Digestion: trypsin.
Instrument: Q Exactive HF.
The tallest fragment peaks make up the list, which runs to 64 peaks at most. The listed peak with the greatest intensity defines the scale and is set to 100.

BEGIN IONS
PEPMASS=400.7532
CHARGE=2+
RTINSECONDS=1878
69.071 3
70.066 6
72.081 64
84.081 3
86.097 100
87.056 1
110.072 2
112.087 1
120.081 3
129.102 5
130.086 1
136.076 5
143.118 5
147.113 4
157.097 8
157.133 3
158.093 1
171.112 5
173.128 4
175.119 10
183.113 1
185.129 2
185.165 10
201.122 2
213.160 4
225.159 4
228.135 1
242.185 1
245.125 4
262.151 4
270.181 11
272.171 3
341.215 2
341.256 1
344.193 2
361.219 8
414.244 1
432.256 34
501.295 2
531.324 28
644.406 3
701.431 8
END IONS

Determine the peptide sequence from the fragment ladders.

Taking the precursor at m/z 400.7532 with its charge of 2+, we get a neutral mass of 799.492 Da.

The y ions, taken from the C-terminus, build up from water plus a proton (19.018):
y1 175.119: +156.101 = R
y2 262.151: +87.032 = S
y3 361.219: +99.068 = V
y4 432.256: +71.037 = A
y5 531.324: +99.068 = V
y6 644.406: +113.082 = L/I
y7 701.431: +57.025 = G
From the last y ion up to MH+: 99.07 = V

We read the b series from the N-terminus, starting from a proton (1.007):
b? 157.097: +156.090 = a gap, perhaps R, or G + V
b? 270.181: +113.084 = L/I

The spectrum is assigned to VGIVAVSR, calculated mass 799.492 Da. These steps cannot tell L from I.

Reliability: firm
Fragment ions:
V immonium 72.081
L/I immonium 86.097
R-17 immonium 112.087
a2 129.102
internal GI-28 143.118
b2 157.097
y1-17 158.093
internal GI 171.112
y1 175.119
internal IV-28 185.165
internal IV 213.160
a3 242.185
y2-17 245.125
y2 262.151
b3 270.181
internal GIVA 341.215
y3-17 344.193
y3 361.219
y4-18 414.244
y4 432.256
y5 531.324
y6 644.406
y7 701.431